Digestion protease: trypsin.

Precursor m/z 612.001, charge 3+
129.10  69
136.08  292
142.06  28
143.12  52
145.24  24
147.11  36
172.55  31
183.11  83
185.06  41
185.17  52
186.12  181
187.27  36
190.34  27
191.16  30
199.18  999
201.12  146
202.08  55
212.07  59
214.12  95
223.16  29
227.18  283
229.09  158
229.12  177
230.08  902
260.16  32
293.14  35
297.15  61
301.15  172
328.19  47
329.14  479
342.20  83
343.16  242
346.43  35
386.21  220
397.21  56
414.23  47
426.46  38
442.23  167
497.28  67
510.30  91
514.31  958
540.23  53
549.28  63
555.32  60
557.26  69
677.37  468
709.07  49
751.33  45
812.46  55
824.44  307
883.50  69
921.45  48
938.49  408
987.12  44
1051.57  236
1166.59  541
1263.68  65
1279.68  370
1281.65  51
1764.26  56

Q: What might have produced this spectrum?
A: {"LLDNVIDLNFYPNRK": "secure"}

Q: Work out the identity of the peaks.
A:
  147.11 y1
  514.31 y4
  677.37 y5
  824.44 y6
  938.49 y7
  1051.57 y8
  1166.59 y9
  1279.68 y10
  227.18 b2
  342.20 b3
  555.32 b5
  129.10 y1-18
  497.28 y4-17
  921.45 y7-17
  199.18 a2
  186.12 NV-28 internal
  201.12 LD-28 internal
  202.08 DN-28 internal
  214.12 NV internal
  229.12 LD internal
  230.08 DN internal
  328.19 VID internal
  329.14 DNV internal
  343.16 LDN internal
  442.23 LDNV internal
  136.08 imm Y

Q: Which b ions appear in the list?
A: b2, b3 and b5.

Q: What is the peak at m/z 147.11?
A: The identity of the m/z 147.11 peak is y1: the last residue (K), charge 1+.

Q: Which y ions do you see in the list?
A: y1, y4, y5, y6, y7, y8, y9 and y10.